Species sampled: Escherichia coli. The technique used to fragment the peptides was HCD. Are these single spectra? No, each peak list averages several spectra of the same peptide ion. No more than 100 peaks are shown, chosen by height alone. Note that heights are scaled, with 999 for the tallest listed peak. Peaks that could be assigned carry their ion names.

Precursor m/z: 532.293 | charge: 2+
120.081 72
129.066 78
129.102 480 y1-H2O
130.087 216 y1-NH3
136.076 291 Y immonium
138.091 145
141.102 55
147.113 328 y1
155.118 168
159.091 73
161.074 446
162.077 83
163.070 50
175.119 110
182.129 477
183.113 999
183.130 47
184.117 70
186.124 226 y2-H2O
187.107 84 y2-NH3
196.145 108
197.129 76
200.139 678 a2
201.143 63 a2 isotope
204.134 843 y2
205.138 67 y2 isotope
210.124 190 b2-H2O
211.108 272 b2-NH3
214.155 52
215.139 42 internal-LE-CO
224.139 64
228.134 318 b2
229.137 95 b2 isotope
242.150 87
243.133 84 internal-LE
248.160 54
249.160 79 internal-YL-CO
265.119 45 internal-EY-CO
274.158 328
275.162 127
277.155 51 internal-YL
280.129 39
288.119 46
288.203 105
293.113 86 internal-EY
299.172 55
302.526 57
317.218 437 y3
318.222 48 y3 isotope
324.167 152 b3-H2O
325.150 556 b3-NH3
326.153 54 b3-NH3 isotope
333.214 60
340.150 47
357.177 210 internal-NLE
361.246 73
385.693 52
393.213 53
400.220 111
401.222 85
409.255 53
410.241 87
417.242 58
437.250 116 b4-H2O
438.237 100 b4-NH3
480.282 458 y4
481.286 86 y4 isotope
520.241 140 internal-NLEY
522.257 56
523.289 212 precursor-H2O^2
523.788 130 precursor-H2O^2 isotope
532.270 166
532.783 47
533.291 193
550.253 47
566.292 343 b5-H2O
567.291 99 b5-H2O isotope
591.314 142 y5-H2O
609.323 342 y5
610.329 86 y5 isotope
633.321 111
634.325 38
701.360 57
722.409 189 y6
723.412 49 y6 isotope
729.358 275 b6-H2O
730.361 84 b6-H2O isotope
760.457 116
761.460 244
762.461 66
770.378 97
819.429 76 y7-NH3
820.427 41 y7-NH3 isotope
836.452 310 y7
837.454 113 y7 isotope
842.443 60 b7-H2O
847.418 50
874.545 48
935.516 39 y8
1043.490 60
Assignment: QVNLEYLGK
Certainty: 99%
PTMs: none
Chemical formula: C48H78N12O15
Matched intensity: 61%
Cleavages seen: 8 of 8
Protein: Aconitate hydratase A (acnA, P25516)
Location: 182-190
Residues the ladder does not order: none